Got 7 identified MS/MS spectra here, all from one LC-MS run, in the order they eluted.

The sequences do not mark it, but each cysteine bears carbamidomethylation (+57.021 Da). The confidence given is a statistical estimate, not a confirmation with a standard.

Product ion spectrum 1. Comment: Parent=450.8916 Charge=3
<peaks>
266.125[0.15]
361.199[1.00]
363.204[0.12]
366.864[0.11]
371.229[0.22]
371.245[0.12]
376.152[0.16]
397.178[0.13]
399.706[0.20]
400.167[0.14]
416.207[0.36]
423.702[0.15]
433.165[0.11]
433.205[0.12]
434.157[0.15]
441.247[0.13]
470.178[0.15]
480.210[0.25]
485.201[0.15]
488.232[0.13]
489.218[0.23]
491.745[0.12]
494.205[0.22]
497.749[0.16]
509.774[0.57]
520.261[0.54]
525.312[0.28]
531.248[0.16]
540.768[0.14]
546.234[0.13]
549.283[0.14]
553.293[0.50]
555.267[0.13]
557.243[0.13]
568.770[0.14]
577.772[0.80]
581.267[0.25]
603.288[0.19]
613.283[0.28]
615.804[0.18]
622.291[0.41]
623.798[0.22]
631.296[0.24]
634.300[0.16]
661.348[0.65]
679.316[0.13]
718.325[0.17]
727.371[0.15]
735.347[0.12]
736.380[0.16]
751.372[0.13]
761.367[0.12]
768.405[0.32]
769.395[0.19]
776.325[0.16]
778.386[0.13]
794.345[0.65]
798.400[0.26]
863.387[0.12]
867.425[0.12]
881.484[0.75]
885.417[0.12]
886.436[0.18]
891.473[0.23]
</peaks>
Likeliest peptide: NMSHLNEHQLK
Est. probability: 0.99
Matched peaks:
<peaks>
266.125[0.15] [?]
361.199[1.00] [?]
363.204[0.12] [?]
366.864[0.11] [?]
371.229[0.22] [y3-17]
371.245[0.12] [?]
376.152[0.16] [?]
397.178[0.13] [?]
399.706[0.20] [?]
400.167[0.14] [?]
416.207[0.36] [?]
423.702[0.15] [?]
433.165[0.11] [?]
433.205[0.12] [?]
434.157[0.15] [?]
441.247[0.13] [y7(2+)]
470.178[0.15] [b4]
480.210[0.25] [?]
485.201[0.15] [?]
488.232[0.13] [?]
489.218[0.23] [?]
491.745[0.12] [?]
494.205[0.22] [?]
497.749[0.16] [?]
509.774[0.57] [y8(2+)]
520.261[0.54] [?]
525.312[0.28] [y4]
531.248[0.16] [?]
540.768[0.14] [?]
546.234[0.13] [b9(2+)]
549.283[0.14] [?]
553.293[0.50] [y9(2+)]
555.267[0.13] [?]
557.243[0.13] [?]
568.770[0.14] [?]
577.772[0.80] [?]
581.267[0.25] [?]
603.288[0.19] [?]
613.283[0.28] [?]
615.804[0.18] [?]
622.291[0.41] [?]
623.798[0.22] [?]
631.296[0.24] [?]
634.300[0.16] [?]
661.348[0.65] [?]
679.316[0.13] [?]
718.325[0.17] [?]
727.371[0.15] [?]
735.347[0.12] [?]
736.380[0.16] [?]
751.372[0.13] [y6-17]
761.367[0.12] [?]
768.405[0.32] [y6]
769.395[0.19] [?]
776.325[0.16] [?]
778.386[0.13] [?]
794.345[0.65] [?]
798.400[0.26] [?]
863.387[0.12] [?]
867.425[0.12] [?]
881.484[0.75] [y7]
885.417[0.12] [?]
886.436[0.18] [?]
891.473[0.23] [?]
</peaks>

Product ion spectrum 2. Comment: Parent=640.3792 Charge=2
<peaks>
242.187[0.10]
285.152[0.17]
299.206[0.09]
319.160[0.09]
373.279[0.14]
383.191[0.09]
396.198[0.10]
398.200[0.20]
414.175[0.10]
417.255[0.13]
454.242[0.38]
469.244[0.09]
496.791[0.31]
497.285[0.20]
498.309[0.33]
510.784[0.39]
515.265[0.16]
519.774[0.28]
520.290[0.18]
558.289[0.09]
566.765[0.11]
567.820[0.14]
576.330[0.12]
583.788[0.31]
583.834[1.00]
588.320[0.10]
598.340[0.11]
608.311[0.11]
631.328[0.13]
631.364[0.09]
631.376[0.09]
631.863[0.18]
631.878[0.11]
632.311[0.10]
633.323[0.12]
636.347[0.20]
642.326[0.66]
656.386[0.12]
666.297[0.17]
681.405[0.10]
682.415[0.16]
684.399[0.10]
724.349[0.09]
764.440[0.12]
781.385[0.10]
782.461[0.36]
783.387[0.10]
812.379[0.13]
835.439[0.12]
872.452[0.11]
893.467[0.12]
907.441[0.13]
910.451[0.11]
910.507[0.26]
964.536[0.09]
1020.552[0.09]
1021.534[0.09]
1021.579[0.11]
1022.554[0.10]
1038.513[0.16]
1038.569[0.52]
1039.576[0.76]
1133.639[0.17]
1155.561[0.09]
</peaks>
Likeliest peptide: LKGAQTGHNLLK
Est. probability: 0.99
Matched peaks:
<peaks>
242.187[0.10] [b2]
285.152[0.17] [?]
299.206[0.09] [b3]
319.160[0.09] [?]
373.279[0.14] [y3]
383.191[0.09] [?]
396.198[0.10] [?]
398.200[0.20] [?]
414.175[0.10] [?]
417.255[0.13] [?]
454.242[0.38] [b9(2+)]
469.244[0.09] [?]
496.791[0.31] [?]
497.285[0.20] [?]
498.309[0.33] [b5]
510.784[0.39] [b10(2+)]
515.265[0.16] [?]
519.774[0.28] [?]
520.290[0.18] [?]
558.289[0.09] [?]
566.765[0.11] [?]
567.820[0.14] [?]
576.330[0.12] [?]
583.788[0.31] [?]
583.834[1.00] [y11(2+)]
588.320[0.10] [?]
598.340[0.11] [?]
608.311[0.11] [?]
631.328[0.13] [?]
631.364[0.09] [?]
631.376[0.09] [precursor-18(2+)]
631.863[0.18] [precursor-17(2+)]
631.878[0.11] [precursor-18(2+) isotope]
632.311[0.10] [?]
633.323[0.12] [?]
636.347[0.20] [?]
642.326[0.66] [?]
656.386[0.12] [?]
666.297[0.17] [?]
681.405[0.10] [y6]
682.415[0.16] [?]
684.399[0.10] [?]
724.349[0.09] [?]
764.440[0.12] [y7-18]
781.385[0.10] [?]
782.461[0.36] [y7]
783.387[0.10] [?]
812.379[0.13] [?]
835.439[0.12] [?]
872.452[0.11] [?]
893.467[0.12] [y8-17]
907.441[0.13] [?]
910.451[0.11] [?]
910.507[0.26] [y8]
964.536[0.09] [y9-17]
1020.552[0.09] [b10]
1021.534[0.09] [y10-17]
1021.579[0.11] [?]
1022.554[0.10] [?]
1038.513[0.16] [?]
1038.569[0.52] [y10]
1039.576[0.76] [?]
1133.639[0.17] [b11]
1155.561[0.09] [?]
</peaks>

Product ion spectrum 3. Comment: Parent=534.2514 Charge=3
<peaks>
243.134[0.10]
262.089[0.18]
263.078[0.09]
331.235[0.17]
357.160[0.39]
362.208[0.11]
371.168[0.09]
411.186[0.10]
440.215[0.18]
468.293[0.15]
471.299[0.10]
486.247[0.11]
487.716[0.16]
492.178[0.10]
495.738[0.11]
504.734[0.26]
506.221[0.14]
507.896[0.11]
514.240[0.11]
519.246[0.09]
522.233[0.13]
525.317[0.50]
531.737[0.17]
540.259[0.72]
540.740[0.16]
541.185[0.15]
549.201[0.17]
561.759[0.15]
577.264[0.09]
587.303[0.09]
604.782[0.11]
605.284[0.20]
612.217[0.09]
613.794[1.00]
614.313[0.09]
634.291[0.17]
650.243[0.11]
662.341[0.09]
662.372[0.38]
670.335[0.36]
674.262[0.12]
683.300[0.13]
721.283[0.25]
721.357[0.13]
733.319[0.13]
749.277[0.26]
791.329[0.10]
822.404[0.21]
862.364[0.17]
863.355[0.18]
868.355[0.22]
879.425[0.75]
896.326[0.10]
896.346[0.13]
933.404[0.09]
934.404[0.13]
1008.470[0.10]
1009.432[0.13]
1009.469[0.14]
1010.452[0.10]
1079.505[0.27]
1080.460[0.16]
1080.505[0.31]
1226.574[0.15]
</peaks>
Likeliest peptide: CTIFAEGCHGHLAK
Est. probability: 0.99
Matched peaks:
<peaks>
243.134[0.10] [?]
262.089[0.18] [b2]
263.078[0.09] [?]
331.235[0.17] [y3]
357.160[0.39] [b3-18]
362.208[0.11] [internal TIF]
371.168[0.09] [?]
411.186[0.10] [?]
440.215[0.18] [y8(2+)]
468.293[0.15] [y4]
471.299[0.10] [?]
486.247[0.11] [?]
487.716[0.16] [?]
492.178[0.10] [internal CHGH]
495.738[0.11] [y9-18(2+)]
504.734[0.26] [y9(2+)]
506.221[0.14] [?]
507.896[0.11] [?]
514.240[0.11] [?]
519.246[0.09] [?]
522.233[0.13] [b4]
525.317[0.50] [y5]
531.737[0.17] [y10-17(2+)]
540.259[0.72] [y10(2+)]
540.740[0.16] [?]
541.185[0.15] [?]
549.201[0.17] [?]
561.759[0.15] [?]
577.264[0.09] [?]
587.303[0.09] [?]
604.782[0.11] [y11-18(2+)]
605.284[0.20] [y11-17(2+)]
612.217[0.09] [?]
613.794[1.00] [y11(2+)]
614.313[0.09] [?]
634.291[0.17] [?]
650.243[0.11] [?]
662.341[0.09] [?]
662.372[0.38] [y6]
670.335[0.36] [y12(2+)]
674.262[0.12] [?]
683.300[0.13] [b12-18(2+)]
721.283[0.25] [?]
721.357[0.13] [?]
733.319[0.13] [?]
749.277[0.26] [?]
791.329[0.10] [?]
822.404[0.21] [y7]
862.364[0.17] [?]
863.355[0.18] [?]
868.355[0.22] [?]
879.425[0.75] [y8]
896.326[0.10] [?]
896.346[0.13] [?]
933.404[0.09] [?]
934.404[0.13] [?]
1008.470[0.10] [y9]
1009.432[0.13] [?]
1009.469[0.14] [?]
1010.452[0.10] [?]
1079.505[0.27] [y10]
1080.460[0.16] [?]
1080.505[0.31] [y10 isotope]
1226.574[0.15] [y11]
</peaks>

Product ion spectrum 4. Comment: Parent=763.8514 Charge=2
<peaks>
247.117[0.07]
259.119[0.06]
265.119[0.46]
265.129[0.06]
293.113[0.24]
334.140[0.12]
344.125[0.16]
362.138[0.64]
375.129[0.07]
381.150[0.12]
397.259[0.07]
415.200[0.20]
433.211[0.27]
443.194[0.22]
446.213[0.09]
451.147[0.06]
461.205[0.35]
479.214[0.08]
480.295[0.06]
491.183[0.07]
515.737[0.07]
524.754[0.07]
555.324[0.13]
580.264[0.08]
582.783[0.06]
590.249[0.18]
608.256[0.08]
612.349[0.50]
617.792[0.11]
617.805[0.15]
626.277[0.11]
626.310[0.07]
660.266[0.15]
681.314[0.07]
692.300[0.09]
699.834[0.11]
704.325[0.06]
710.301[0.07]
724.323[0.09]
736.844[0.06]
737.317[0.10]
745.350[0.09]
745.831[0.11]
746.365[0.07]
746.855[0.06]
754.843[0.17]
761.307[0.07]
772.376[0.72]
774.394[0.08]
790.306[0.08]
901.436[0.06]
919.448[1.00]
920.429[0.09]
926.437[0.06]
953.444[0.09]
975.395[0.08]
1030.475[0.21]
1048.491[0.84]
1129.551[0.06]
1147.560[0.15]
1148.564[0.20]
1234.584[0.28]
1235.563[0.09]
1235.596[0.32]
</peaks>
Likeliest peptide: EYSVEFCGGTHLK
Est. probability: 0.99
Matched peaks:
<peaks>
247.117[0.07] [?]
259.119[0.06] [?]
265.119[0.46] [a2]
265.129[0.06] [?]
293.113[0.24] [b2]
334.140[0.12] [?]
344.125[0.16] [?]
362.138[0.64] [b3-18]
375.129[0.07] [?]
381.150[0.12] [?]
397.259[0.07] [y3]
415.200[0.20] [?]
433.211[0.27] [?]
443.194[0.22] [?]
446.213[0.09] [?]
451.147[0.06] [?]
461.205[0.35] [b4-18]
479.214[0.08] [b4]
480.295[0.06] [y4-18]
491.183[0.07] [?]
515.737[0.07] [y9-18(2+)]
524.754[0.07] [y9(2+)]
555.324[0.13] [y5]
580.264[0.08] [a5]
582.783[0.06] [?]
590.249[0.18] [b5-18]
608.256[0.08] [b5]
612.349[0.50] [y6]
617.792[0.11] [y11(2+)]
617.805[0.15] [?]
626.277[0.11] [?]
626.310[0.07] [?]
660.266[0.15] [?]
681.314[0.07] [?]
692.300[0.09] [?]
699.834[0.11] [?]
704.325[0.06] [?]
710.301[0.07] [?]
724.323[0.09] [?]
736.844[0.06] [?]
737.317[0.10] [b6-18]
745.350[0.09] [?]
745.831[0.11] [?]
746.365[0.07] [?]
746.855[0.06] [?]
754.843[0.17] [precursor-18(2+)]
761.307[0.07] [?]
772.376[0.72] [y7]
774.394[0.08] [?]
790.306[0.08] [?]
901.436[0.06] [y8-18]
919.448[1.00] [y8]
920.429[0.09] [?]
926.437[0.06] [?]
953.444[0.09] [?]
975.395[0.08] [?]
1030.475[0.21] [y9-18]
1048.491[0.84] [y9]
1129.551[0.06] [y10-18]
1147.560[0.15] [y10]
1148.564[0.20] [y10 isotope]
1234.584[0.28] [y11]
1235.563[0.09] [?]
1235.596[0.32] [y11 isotope]
</peaks>

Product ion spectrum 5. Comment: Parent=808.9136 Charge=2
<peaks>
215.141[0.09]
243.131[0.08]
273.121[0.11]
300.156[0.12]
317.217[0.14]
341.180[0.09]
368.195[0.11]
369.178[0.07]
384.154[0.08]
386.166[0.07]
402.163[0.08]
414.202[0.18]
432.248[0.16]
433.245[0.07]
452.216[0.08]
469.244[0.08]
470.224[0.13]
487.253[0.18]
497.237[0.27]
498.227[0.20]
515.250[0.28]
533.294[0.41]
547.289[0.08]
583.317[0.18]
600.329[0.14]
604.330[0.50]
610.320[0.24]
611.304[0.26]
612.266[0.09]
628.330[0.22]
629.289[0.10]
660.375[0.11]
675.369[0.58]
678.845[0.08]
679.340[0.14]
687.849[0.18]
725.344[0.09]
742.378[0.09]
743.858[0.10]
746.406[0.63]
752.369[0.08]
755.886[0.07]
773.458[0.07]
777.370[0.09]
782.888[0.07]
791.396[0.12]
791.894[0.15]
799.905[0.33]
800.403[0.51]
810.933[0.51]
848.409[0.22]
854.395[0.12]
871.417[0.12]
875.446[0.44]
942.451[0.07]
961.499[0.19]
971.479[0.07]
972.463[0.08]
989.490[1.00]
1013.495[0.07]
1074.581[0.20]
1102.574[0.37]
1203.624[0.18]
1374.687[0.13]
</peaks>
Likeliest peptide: LEGNTINEDAATAIGK
Est. probability: 0.95
Other contenders: LEGNTINEADATAIGK - 0.05
Matched peaks under the best match:
<peaks>
215.141[0.09] [a2]
243.131[0.08] [b2]
273.121[0.11] [internal GNT]
300.156[0.12] [b3]
317.217[0.14] [y3]
341.180[0.09] [?]
368.195[0.11] [?]
369.178[0.07] [?]
384.154[0.08] [?]
386.166[0.07] [?]
402.163[0.08] [internal EGNT]
414.202[0.18] [b4]
432.248[0.16] [?]
433.245[0.07] [?]
452.216[0.08] [?]
469.244[0.08] [?]
470.224[0.13] [?]
487.253[0.18] [a5]
497.237[0.27] [b5-18]
498.227[0.20] [?]
515.250[0.28] [b5]
533.294[0.41] [?]
547.289[0.08] [?]
583.317[0.18] [?]
600.329[0.14] [?]
604.330[0.50] [?]
610.320[0.24] [b6-18]
611.304[0.26] [b6-17]
612.266[0.09] [?]
628.330[0.22] [b6]
629.289[0.10] [?]
660.375[0.11] [?]
675.369[0.58] [?]
678.845[0.08] [y14-18(2+)]
679.340[0.14] [y14-17(2+)]
687.849[0.18] [y14(2+)]
725.344[0.09] [b7-17]
742.378[0.09] [b7]
743.858[0.10] [y15-17(2+)]
746.406[0.63] [y8]
752.369[0.08] [y15(2+)]
755.886[0.07] [?]
773.458[0.07] [?]
777.370[0.09] [?]
782.888[0.07] [?]
791.396[0.12] [?]
791.894[0.15] [?]
799.905[0.33] [precursor-18(2+)]
800.403[0.51] [precursor-17(2+)]
810.933[0.51] [?]
848.409[0.22] [?]
854.395[0.12] [b8-17]
871.417[0.12] [b8]
875.446[0.44] [y9]
942.451[0.07] [?]
961.499[0.19] [?]
971.479[0.07] [y10-18]
972.463[0.08] [y10-17]
989.490[1.00] [y10]
1013.495[0.07] [?]
1074.581[0.20] [?]
1102.574[0.37] [y11]
1203.624[0.18] [y12]
1374.687[0.13] [y14]
</peaks>

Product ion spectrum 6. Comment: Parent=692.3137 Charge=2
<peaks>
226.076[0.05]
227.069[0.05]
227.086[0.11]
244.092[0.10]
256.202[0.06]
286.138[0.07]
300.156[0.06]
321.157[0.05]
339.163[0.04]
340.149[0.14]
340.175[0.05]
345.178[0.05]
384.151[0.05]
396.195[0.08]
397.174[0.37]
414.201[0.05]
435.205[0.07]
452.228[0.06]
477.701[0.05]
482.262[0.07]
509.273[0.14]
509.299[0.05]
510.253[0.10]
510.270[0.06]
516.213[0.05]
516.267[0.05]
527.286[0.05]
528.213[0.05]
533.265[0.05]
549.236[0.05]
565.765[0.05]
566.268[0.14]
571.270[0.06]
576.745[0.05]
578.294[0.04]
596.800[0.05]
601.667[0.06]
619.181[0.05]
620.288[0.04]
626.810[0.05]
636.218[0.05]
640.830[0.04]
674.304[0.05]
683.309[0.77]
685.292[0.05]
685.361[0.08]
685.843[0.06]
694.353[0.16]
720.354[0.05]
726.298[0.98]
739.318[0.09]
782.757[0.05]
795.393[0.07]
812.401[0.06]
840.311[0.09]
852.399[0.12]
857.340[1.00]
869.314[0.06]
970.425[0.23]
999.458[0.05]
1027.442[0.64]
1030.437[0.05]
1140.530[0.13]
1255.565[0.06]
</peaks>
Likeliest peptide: QDLGLMCNNYR
Est. probability: 0.99
Matched peaks:
<peaks>
226.076[0.05] [?]
227.069[0.05] [b2-17]
227.086[0.11] [?]
244.092[0.10] [b2]
256.202[0.06] [?]
286.138[0.07] [internal DLG]
300.156[0.06] [?]
321.157[0.05] [y2-17]
339.163[0.04] [b3-18]
340.149[0.14] [b3-17]
340.175[0.05] [?]
345.178[0.05] [?]
384.151[0.05] [?]
396.195[0.08] [b4-18]
397.174[0.37] [b4-17]
414.201[0.05] [b4]
435.205[0.07] [y3-17]
452.228[0.06] [y3]
477.701[0.05] [?]
482.262[0.07] [?]
509.273[0.14] [b5-18]
509.299[0.05] [?]
510.253[0.10] [b5-17]
510.270[0.06] [?]
516.213[0.05] [?]
516.267[0.05] [?]
527.286[0.05] [b5]
528.213[0.05] [?]
533.265[0.05] [?]
549.236[0.05] [y4-17]
565.765[0.05] [?]
566.268[0.14] [y4]
571.270[0.06] [?]
576.745[0.05] [?]
578.294[0.04] [?]
596.800[0.05] [?]
601.667[0.06] [?]
619.181[0.05] [?]
620.288[0.04] [?]
626.810[0.05] [?]
636.218[0.05] [?]
640.830[0.04] [?]
674.304[0.05] [?]
683.309[0.77] [precursor-18(2+)]
685.292[0.05] [?]
685.361[0.08] [?]
685.843[0.06] [?]
694.353[0.16] [?]
720.354[0.05] [?]
726.298[0.98] [y5]
739.318[0.09] [?]
782.757[0.05] [?]
795.393[0.07] [?]
812.401[0.06] [?]
840.311[0.09] [y6-17]
852.399[0.12] [?]
857.340[1.00] [y6]
869.314[0.06] [?]
970.425[0.23] [y7]
999.458[0.05] [?]
1027.442[0.64] [y8]
1030.437[0.05] [?]
1140.530[0.13] [y9]
1255.565[0.06] [y10]
</peaks>

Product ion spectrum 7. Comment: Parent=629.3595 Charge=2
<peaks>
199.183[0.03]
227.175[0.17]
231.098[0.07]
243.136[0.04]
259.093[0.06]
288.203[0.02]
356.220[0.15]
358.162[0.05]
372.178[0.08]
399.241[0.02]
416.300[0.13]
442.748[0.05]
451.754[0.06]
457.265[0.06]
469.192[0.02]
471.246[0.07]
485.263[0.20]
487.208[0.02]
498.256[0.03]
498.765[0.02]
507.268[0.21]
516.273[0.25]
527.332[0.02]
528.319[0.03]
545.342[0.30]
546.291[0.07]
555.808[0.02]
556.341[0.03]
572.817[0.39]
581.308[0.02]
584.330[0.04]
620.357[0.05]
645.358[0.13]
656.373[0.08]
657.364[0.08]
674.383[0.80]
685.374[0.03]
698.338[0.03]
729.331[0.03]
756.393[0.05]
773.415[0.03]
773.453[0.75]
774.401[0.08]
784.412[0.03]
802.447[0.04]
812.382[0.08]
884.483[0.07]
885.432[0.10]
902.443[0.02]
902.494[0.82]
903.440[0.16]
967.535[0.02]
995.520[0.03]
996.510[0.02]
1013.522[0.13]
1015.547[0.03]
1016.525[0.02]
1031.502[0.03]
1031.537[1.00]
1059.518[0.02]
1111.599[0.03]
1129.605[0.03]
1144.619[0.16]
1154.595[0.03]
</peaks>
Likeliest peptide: LLEEVEELRK
Est. probability: 0.99
Matched peaks:
<peaks>
199.183[0.03] [a2]
227.175[0.17] [b2]
231.098[0.07] [internal EE-28]
243.136[0.04] [internal LE]
259.093[0.06] [internal EE]
288.203[0.02] [?]
356.220[0.15] [b3]
358.162[0.05] [internal EEV]
372.178[0.08] [internal LEE]
399.241[0.02] [?]
416.300[0.13] [y3]
442.748[0.05] [y7-18(2+)]
451.754[0.06] [y7(2+)]
457.265[0.06] [a4]
469.192[0.02] [?]
471.246[0.07] [internal LEEV]
485.263[0.20] [b4]
487.208[0.02] [?]
498.256[0.03] [?]
498.765[0.02] [?]
507.268[0.21] [y8-18(2+)]
516.273[0.25] [y8(2+)]
527.332[0.02] [y4-18]
528.319[0.03] [y4-17]
545.342[0.30] [y4]
546.291[0.07] [?]
555.808[0.02] [?]
556.341[0.03] [?]
572.817[0.39] [y9(2+)]
581.308[0.02] [?]
584.330[0.04] [b5]
620.357[0.05] [precursor-18(2+)]
645.358[0.13] [?]
656.373[0.08] [y5-18]
657.364[0.08] [y5-17]
674.383[0.80] [y5]
685.374[0.03] [?]
698.338[0.03] [?]
729.331[0.03] [?]
756.393[0.05] [?]
773.415[0.03] [?]
773.453[0.75] [y6]
774.401[0.08] [?]
784.412[0.03] [?]
802.447[0.04] [?]
812.382[0.08] [?]
884.483[0.07] [y7-18]
885.432[0.10] [?]
902.443[0.02] [?]
902.494[0.82] [y7]
903.440[0.16] [?]
967.535[0.02] [?]
995.520[0.03] [?]
996.510[0.02] [?]
1013.522[0.13] [y8-18]
1015.547[0.03] [?]
1016.525[0.02] [?]
1031.502[0.03] [?]
1031.537[1.00] [y8]
1059.518[0.02] [?]
1111.599[0.03] [b9]
1129.605[0.03] [?]
1144.619[0.16] [y9]
1154.595[0.03] [?]
</peaks>

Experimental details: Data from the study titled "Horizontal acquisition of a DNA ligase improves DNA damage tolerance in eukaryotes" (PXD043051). Taxon: Adineta vaga. The sample: material: whole animal soluble protein extract. Enzymatic digestion was performed using trypsin. The data come from timsTOF Pro.